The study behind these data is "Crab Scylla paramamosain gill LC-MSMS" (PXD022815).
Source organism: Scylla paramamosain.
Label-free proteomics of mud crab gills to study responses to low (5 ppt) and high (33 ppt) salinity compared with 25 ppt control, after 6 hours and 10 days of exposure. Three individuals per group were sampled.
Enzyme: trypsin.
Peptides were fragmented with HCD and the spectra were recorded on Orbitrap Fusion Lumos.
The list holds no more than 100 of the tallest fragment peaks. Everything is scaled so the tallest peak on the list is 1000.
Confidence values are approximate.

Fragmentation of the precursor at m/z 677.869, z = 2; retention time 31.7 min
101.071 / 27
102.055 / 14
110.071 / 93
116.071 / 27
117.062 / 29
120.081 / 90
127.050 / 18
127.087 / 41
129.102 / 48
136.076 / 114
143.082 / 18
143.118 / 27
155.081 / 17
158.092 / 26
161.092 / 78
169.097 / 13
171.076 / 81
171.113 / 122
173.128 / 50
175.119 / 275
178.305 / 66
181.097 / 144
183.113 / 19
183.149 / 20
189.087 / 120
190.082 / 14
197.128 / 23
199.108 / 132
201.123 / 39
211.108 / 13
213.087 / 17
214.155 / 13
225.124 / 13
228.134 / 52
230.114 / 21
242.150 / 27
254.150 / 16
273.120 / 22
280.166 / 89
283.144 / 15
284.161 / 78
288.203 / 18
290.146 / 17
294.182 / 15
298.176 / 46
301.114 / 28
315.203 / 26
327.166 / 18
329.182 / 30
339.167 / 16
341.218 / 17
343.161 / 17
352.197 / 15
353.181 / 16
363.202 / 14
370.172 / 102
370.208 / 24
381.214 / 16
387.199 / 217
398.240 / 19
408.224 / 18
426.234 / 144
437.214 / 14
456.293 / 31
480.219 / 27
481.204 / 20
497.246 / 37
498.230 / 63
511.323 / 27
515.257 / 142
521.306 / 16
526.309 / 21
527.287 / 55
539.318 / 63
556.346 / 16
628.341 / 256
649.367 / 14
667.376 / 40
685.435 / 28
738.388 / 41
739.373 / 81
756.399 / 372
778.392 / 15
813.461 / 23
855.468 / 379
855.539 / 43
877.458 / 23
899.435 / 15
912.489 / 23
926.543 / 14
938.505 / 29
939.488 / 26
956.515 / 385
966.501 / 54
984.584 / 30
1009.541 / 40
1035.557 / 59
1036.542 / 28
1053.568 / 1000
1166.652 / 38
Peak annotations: y1 +R = 175.119, y2 +D = 290.146, y3 +P = 387.199, y4 +Q = 515.257, y5 +I = 628.341, y6 +Q = 756.399, y7 +V = 855.468, y8 +T = 956.515, y9 +P = 1053.568, y9^2 = 527.287, y10 +L = 1166.652, b2 +TS = 189.087, y1-17 = 158.092, y2-17 = 273.120, y3-17 = 370.172, y4-18 = 497.246, y4-17 = 498.230, y6-18 = 738.388, y6-17 = 739.373, y8-18 = 938.505, y8-17 = 939.488, y9-18 = 1035.557, y9-17 = 1036.542, b2-18 = 171.076, b3-18 = 284.161, b4-18 = 381.214, a2 = 161.092, internal PT-28 = 171.113, internal SL-28 = 173.128, internal PT-18 = 181.097, internal SL-18 = 183.113, internal PT = 199.108, internal SL = 201.123, internal PD = 213.087, internal QI-28 = 214.155, internal VQ = 228.134, internal QI = 242.150, internal SLP-18 = 280.166, internal SLP = 298.176, internal TVQ = 329.182, internal VQI = 341.218, internal QIQ = 370.208, internal PTVQ = 426.234, internal PTVQI = 539.318, internal PTVQIQ = 667.376, imm Q = 101.071
Peptide matches:
- TSLPTVQIQPDR: almost certain
Chemical formula: C58H99N17O20
Intensity explained: 78%
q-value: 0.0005
Precursor neutral mass: 1353.723 Da
Residues the ladder does not order: T1-S2